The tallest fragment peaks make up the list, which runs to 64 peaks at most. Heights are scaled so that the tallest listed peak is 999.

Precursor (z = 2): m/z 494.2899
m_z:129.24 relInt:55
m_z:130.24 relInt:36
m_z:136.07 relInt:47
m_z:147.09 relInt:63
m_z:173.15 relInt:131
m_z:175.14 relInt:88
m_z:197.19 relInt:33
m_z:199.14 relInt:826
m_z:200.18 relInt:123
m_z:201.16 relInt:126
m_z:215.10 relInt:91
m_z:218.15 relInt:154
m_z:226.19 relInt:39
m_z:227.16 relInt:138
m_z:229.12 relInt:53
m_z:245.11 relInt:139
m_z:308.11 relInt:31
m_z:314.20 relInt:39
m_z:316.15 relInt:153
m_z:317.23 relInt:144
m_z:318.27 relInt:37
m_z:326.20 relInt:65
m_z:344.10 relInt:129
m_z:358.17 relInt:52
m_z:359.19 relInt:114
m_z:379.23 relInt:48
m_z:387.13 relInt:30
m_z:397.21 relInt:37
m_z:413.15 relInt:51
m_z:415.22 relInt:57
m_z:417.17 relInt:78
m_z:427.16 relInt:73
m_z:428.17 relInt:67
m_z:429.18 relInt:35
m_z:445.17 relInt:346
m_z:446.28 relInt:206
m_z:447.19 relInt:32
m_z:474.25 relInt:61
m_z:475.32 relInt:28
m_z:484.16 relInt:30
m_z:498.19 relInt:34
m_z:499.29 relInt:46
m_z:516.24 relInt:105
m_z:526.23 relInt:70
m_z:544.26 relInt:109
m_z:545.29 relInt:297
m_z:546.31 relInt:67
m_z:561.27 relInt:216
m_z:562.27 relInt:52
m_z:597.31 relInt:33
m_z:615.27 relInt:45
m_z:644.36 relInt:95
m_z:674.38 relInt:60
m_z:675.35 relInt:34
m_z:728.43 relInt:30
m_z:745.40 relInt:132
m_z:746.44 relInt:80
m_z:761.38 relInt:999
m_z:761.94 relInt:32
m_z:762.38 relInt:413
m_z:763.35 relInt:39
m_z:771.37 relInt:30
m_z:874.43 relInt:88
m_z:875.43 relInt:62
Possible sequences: {"LISIDEVAK": 0.99}
Monoisotopic mass: 986.5648 Da
Share of listed intensity explained: 46%
Backbone bonds with an ion: 8 of 8
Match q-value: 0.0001
Order not fixed by the main ion series: none
Peak labels: 761.38 (y7), 199.14 (a2), 561.27 (y5), 446.28 (y4), 218.15 (y2), 317.23 (y3), 227.16 (b2), 201.16 (y2-NH3), 544.26 (y5-NH3), 874.43 (y8), 147.09 (y1), 875.43 (y8 M+1), 674.38 (y6), 562.27 (y5 M+1), 314.20 (b3), 675.35 (y6 M+1), 447.19 (y4 M+1)

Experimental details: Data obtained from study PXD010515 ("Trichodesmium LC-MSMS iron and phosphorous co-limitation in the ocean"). Sample source (organism): Trichodesmium erythraeum IMS101. The sample: strain: IMS101. The peptides result from digestion with trypsin. The experiment used Orbitrap Fusion as its mass spectrometer. Fragment masses are of low resolution, good to about 0.5 m/z.